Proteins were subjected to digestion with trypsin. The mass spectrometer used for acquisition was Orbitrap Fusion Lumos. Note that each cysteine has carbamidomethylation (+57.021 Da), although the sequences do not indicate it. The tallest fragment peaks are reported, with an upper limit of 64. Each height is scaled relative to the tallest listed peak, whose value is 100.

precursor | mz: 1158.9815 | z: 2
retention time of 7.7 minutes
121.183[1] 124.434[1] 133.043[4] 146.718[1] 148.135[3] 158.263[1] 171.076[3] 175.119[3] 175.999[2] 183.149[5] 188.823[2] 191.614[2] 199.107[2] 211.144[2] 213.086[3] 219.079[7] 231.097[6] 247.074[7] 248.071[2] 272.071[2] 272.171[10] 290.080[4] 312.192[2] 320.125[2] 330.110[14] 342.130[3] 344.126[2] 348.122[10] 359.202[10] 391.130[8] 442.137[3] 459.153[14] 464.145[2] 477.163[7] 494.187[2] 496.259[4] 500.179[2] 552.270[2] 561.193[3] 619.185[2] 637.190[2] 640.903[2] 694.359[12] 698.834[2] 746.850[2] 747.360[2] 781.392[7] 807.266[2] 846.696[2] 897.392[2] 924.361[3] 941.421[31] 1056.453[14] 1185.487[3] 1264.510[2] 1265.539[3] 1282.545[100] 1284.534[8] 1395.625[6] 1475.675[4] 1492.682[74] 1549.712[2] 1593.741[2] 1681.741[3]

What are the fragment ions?
133.043 → immonium C(cam)
175.119 → y1
183.149 → internal-PL-CO
199.107 → internal-TP
211.144 → internal-PL
213.086 → internal-TE-H2O
219.079 → a2
231.097 → internal-TE
247.074 → b2
248.071 → internal-CS
272.071 → internal-EC-H2O
272.171 → y2
290.080 → internal-EC
312.192 → internal-TPL
320.125 → a3
330.110 → b3-H2O
342.130 → internal-PED
348.122 → b3
359.202 → y3
391.130 → internal-TEC
459.153 → b4-H2O
477.163 → b4
496.259 → y4
619.185 → b5-H2O
637.190 → b5
694.359 → y6
746.850 → y13++
781.392 → y7
807.266 → b7-H2O
941.421 → y8
1056.453 → y9
1185.487 → y10
1282.545 → y11
1395.625 → y12
1492.682 → y13
1593.741 → y14

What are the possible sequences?
DMTECSTPLPEDCSPTHSPR (confidence 99%)

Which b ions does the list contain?
b2, b3, b4 and b5.